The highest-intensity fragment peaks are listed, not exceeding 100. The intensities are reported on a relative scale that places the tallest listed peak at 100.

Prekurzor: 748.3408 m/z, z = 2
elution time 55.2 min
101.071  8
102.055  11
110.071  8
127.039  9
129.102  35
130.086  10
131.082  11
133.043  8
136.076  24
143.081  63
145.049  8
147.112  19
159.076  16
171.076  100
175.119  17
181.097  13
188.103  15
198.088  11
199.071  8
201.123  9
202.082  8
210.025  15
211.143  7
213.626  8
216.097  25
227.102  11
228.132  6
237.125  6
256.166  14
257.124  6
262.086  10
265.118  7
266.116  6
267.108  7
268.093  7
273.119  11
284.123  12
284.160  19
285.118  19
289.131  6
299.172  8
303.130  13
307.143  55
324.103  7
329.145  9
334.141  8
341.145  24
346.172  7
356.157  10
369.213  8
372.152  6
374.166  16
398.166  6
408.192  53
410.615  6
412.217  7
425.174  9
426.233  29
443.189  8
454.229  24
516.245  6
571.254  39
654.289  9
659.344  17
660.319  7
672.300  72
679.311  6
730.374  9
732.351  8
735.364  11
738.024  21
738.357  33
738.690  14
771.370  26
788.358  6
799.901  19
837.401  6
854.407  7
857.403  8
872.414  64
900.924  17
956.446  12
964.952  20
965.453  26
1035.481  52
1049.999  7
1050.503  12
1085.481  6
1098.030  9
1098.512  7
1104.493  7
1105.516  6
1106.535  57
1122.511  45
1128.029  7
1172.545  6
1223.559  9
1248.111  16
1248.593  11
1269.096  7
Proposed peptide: ASNTSYTVTYTC(cam)K, 0.99
Modifications: carbamidomethylation on C12; Precursor error: +0.7 ppm; Intensity explained: 39%; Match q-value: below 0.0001; Observed mass: 1494.667 Da; Order not shown by the fragments: A1-S2
Interpreted peaks:
129.102: y1-H2O
130.086: y1-NH3
131.082: a2
133.043: C(cam) immonium
136.076: Y immonium
147.112: y1
159.076: b2
273.119: b3
285.118: internal-SNT-H2O
289.131: y2-H2O
303.130: internal-SNT
307.143: y2
346.172: a4
356.157: b4-H2O
374.166: b4
408.192: y3
443.189: b5-H2O
571.254: y4
654.289: y5-H2O
672.300: y5
771.370: y6
854.407: y7-H2O
872.414: y7
1035.481: y8
1104.493: y9-H2O
1122.511: y9
1223.559: y10

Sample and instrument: The biological source of the sample is Dreissena rostriformis bugensis. Sample details: material: digestive gland. Digestion: trypsin. The data come from Q Exactive HF-X.